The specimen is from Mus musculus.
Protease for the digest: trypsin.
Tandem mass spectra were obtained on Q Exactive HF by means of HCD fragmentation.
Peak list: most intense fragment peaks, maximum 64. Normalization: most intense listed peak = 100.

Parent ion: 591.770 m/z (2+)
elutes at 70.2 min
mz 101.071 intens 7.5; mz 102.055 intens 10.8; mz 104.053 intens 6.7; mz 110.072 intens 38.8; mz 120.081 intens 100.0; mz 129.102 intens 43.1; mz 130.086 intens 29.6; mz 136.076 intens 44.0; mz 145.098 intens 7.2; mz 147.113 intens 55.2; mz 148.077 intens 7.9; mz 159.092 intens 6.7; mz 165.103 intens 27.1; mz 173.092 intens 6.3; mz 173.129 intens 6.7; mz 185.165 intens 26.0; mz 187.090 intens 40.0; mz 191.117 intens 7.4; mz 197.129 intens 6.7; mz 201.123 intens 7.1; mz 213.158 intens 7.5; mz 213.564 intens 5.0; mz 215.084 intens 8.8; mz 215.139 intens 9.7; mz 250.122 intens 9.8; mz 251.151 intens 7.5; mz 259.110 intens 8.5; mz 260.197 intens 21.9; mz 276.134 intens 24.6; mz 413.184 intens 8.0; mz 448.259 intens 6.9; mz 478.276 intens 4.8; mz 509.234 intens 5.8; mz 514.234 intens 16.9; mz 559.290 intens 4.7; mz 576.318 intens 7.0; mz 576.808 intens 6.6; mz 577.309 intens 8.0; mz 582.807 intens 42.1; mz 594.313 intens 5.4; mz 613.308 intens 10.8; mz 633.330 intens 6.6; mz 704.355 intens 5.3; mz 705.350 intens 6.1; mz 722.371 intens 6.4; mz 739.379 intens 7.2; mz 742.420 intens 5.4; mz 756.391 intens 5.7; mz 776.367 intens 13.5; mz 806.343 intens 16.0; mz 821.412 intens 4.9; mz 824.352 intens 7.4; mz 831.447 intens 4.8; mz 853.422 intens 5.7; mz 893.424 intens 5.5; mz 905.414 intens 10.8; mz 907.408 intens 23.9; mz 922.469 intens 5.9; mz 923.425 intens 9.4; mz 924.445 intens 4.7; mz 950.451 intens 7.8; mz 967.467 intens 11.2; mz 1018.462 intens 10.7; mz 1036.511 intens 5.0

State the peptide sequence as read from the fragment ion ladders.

The 2+ precursor at m/z 591.770 corresponds to a neutral mass of 1181.525 Da.

From a start of water plus a proton (19.018), the y ions read from the C-terminal end:
y1 147.113: +128.095 = K
y2 250.122: +103.009 = C
y3 413.184: +163.062 = Y
y4 514.234: +101.050 = T
y5 613.308: +99.074 = V
y6 776.367: +163.059 = Y
y7 907.408: +131.041 = M
Remainder from the last y ion to MH+: 275.12 = a gap that may be F + Q, or K + M(+15.99) (this step gives no order)

So far the sequence reads [275.12]MYVTYCK, with masses in place of the unread parts.

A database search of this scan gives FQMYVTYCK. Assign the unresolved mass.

275.12 = FQ (calculated 275.127)
Calculated mass 1181.525 Da; observed 1181.525 Da.

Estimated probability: 0.99
Ions assigned:
y1 147.113
y2 250.122
y3 413.184
y4 514.234
y5 613.308
y6 776.367
y7 907.408
b2 276.134
y1-H2O 129.102
y1-NH3 130.086
y8-H2O 2+ 509.234
b2-NH3 259.110
imm Q 101.071
imm M 104.053
imm F 120.081
imm Y 136.076